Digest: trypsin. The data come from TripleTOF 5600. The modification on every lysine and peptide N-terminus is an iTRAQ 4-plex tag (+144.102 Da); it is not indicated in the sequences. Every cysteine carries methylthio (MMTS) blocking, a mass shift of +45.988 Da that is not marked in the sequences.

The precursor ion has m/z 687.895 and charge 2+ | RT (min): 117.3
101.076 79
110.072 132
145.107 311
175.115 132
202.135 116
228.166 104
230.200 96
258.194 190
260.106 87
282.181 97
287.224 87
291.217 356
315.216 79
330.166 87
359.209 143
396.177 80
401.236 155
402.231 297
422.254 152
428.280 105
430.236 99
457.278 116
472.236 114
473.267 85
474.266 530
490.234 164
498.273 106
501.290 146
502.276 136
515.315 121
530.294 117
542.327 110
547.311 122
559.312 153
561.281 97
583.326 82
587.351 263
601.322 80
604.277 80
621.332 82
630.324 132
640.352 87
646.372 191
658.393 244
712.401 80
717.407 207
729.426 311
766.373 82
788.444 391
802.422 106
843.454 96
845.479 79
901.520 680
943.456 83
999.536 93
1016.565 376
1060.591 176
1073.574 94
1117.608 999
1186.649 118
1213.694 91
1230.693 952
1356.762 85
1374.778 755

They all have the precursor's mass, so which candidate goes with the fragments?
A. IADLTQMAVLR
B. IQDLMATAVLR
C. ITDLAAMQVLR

(C)
Matched b and y ions per candidate: 6 for A, 3 for B and 13 for C.

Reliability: 0.99
Interpreted peaks:
646.372	y(5)
717.407	y(6)
359.209	y(6) 2+
788.444	y(7)
901.520	y(8)
1016.565	y(9)
1117.608	y(10)
559.312	y(10) 2+
258.194	b(1)
474.266	b(3)
587.351	b(4)
658.393	b(5)
729.426	b(6)
999.536	y(9)-NH3
230.200	a(1)
330.166	int TDL